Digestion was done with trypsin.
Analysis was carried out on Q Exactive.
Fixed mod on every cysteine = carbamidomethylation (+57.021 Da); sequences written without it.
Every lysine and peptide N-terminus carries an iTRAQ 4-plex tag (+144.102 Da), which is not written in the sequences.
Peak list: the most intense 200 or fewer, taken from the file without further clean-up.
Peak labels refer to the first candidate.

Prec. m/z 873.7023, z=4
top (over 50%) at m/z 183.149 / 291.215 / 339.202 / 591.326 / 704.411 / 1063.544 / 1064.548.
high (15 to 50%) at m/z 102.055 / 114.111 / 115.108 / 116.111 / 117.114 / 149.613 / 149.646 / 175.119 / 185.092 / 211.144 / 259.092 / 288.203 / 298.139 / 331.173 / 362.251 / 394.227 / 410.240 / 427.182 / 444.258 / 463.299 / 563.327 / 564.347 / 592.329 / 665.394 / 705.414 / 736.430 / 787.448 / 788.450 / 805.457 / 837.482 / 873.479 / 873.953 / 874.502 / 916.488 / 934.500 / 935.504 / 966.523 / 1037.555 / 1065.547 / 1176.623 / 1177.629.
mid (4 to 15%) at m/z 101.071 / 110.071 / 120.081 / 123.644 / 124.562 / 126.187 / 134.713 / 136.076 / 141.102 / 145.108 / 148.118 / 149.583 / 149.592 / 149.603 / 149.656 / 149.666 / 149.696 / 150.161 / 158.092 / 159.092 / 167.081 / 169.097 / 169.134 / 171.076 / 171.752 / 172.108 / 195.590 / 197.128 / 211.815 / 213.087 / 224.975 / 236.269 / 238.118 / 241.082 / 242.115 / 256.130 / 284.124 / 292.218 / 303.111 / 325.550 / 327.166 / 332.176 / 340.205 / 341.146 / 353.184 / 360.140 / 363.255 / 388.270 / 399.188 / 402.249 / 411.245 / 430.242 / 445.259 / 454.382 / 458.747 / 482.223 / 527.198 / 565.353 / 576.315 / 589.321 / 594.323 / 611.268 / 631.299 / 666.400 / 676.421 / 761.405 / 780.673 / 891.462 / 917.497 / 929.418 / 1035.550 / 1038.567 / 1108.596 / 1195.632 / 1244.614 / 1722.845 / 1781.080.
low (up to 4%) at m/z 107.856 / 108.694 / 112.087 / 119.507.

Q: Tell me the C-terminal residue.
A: Lysine [K].

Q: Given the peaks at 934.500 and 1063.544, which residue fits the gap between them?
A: A residue mass of 129.043, that of glutamate (E), matches the observed gap of 129.044.

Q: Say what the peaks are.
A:
291.215,y1 +K
362.251,y2 +A
463.299,y3 +T
564.347,y4 +T
665.394,y5 +T
736.430,y6 +A
837.482,y7 +T
966.523,y8 +E
1037.555,y9 +A
1108.596,y10 +A
1195.632,y11 +S
1722.845,y16
331.173,b2 +GE
444.258,b3 +L
591.326,b4 +F
704.411,b5 +L
805.457,b6 +T
934.500,b7 +E
1063.544,b8 +E
1176.623,b9 +I
410.240,y7-H2O 2+
787.448,b6-H2O
916.488,b7-H2O
563.327,a4
1035.550,a8
141.102,int. AP-CO
167.081,int. PS-H2O
169.097,int. AP
183.149,int. IP-CO
185.092,int. PS
211.144,int. IP
238.118,int. APS-H2O
241.082,int. EE-H2O
256.130,int. APS
259.092,int. EE
298.139,int. PAE
339.202,int. PIQ
353.184,int. APSP
360.140,int. TEE
427.182,int. PAEE
482.223,int. PSPAE
594.323,int. PIQAPS
611.268,int. PSPAEE
101.071,Imm-Q
102.055,Imm-E
120.081,Imm-F
145.108,cleaved tag
114.111,tag reporter
115.108,tag reporter
116.111,tag reporter
117.114,tag reporter
292.218,y1 M+1
332.176,b2 M+1
340.205,int. PIQ M+1
363.255,y2 M+1
445.259,b3 M+1
565.353,y4 M+1
592.329,b4 M+1
666.400,y5 M+1
705.414,b5 M+1
788.450,b6-H2O M+1
917.497,b7-H2O M+1
935.504,b7 M+1
1038.567,y9 M+1
1064.548,b8 M+1
1065.547,b8 M+2
1177.629,b9 M+1

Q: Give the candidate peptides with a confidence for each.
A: GELFLTEEIPIQAPSPAEETSAAETATTTAK
How sure: 99%

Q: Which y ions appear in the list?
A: y1, y2, y3, y4, y5, y6, y7, y8, y9, y10, y11 and y16.

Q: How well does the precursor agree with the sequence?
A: Calc. m/z 873.7025, error -0.3 ppm.

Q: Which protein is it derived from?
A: Fibrous sheath CABYR-binding protein (Fscb, A1EGX6), residues 261 to 291.